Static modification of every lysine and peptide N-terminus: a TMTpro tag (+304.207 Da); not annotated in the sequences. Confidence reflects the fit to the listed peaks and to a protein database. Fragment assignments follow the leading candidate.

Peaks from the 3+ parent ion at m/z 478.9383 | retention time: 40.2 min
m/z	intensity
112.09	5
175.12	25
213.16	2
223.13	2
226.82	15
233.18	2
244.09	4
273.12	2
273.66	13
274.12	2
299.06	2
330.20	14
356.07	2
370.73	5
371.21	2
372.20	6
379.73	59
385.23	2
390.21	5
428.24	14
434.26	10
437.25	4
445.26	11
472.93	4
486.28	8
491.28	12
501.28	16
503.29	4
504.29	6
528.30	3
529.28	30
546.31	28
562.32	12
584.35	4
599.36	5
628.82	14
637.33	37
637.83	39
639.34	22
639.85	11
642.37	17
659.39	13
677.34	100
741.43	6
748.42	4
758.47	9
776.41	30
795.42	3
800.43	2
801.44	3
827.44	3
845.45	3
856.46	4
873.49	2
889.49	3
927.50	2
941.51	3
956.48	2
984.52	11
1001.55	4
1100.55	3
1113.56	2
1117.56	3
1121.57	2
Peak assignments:
175.12 → y1
445.26 → y4
223.13 → y4^2+
546.31 → y5
273.66 → y5^2+
659.39 → y6
330.20 → y6^2+
758.47 → y7
379.73 → y7^2+
873.49 → y8
437.25 → y8^2+
1001.55 → y10
501.28 → y10^2+
434.26 → b1
491.28 → b2
562.32 → b3
677.34 → b4
776.41 → b5
889.49 → b6
371.21 → y3-NH3
428.24 → y4-NH3
528.30 → y5-H2O
529.28 → y5-NH3
642.37 → y6-NH3
741.43 → y7-NH3
370.73 → y7-H2O^2+
856.46 → y8-NH3
927.50 → y9-NH3
984.52 → y10-NH3
748.42 → a5
472.93 → prec-H2O^3+
213.16 → int VL
244.09 → int GAD
372.20 → int TGGR
112.09 → imm. R-NH3
Best match: EGADVLTGGRR, very strong
Mods: only the fixed ones | Elemental formula: C53[13C]7H104N18[15N]2O20 | Precursor error: +1.4 ppm | Backbone bonds with an ion: 8 of 10 | Precursor neutral mass: 1433.793 Da

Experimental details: The protease here was trypsin. Tandem mass spectra were obtained on Orbitrap Fusion Lumos.